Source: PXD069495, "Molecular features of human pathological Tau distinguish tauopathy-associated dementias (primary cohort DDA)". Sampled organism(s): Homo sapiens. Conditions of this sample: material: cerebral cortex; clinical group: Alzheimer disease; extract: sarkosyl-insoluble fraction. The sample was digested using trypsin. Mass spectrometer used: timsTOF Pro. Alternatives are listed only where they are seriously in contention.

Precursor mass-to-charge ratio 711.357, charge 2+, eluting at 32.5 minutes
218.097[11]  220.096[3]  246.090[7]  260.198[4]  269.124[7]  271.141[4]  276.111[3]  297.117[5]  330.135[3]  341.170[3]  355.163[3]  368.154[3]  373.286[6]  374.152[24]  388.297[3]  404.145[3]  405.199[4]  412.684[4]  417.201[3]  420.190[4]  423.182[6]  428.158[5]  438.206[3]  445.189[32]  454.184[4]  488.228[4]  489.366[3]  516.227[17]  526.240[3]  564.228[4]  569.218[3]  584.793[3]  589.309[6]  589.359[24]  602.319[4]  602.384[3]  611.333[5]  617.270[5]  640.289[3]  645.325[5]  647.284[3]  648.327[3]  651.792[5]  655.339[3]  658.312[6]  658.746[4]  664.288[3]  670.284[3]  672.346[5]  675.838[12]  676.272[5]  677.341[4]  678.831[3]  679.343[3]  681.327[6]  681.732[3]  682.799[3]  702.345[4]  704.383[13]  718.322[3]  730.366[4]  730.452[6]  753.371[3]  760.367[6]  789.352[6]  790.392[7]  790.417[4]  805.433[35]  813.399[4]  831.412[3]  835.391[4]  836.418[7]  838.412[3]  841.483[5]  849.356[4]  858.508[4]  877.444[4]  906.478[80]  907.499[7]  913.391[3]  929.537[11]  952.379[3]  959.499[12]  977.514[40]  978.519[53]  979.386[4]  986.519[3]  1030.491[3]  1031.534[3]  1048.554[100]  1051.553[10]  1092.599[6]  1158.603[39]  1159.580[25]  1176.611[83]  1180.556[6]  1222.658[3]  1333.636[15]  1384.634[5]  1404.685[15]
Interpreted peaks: y2 = 260.198, y3 = 373.286, y5 = 589.359, y6 = 704.383, y7 = 805.433, y8 = 906.478, y9 = 977.514, y10 = 1048.554, y11 = 1176.611, y12²⁺ = 675.838, b2 = 246.090, b3 = 374.152, b4 = 445.189, b5 = 516.227, b6 = 617.270, b7 = 718.322, y9-H2O = 959.499, y10-NH3 = 1031.534, y11-H2O = 1158.603, y11-NH3 = 1159.580, y12-NH3 = 1333.636, b4-NH3 = 428.158, a2 = 218.097, a5 = 488.228, p-H2O²⁺ = 702.345, internal-QAA = 271.141
Peptide call: AC[Propionamide]QAATTDSELLK [near certain]
Modified residues: propionamide on C2
Molecular formula: C58H100N16O23S
Calculated mass: 1420.6868 Da
Backbone bonds with an ion: 10 of 12
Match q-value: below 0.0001
Protein's organism: Homo sapiens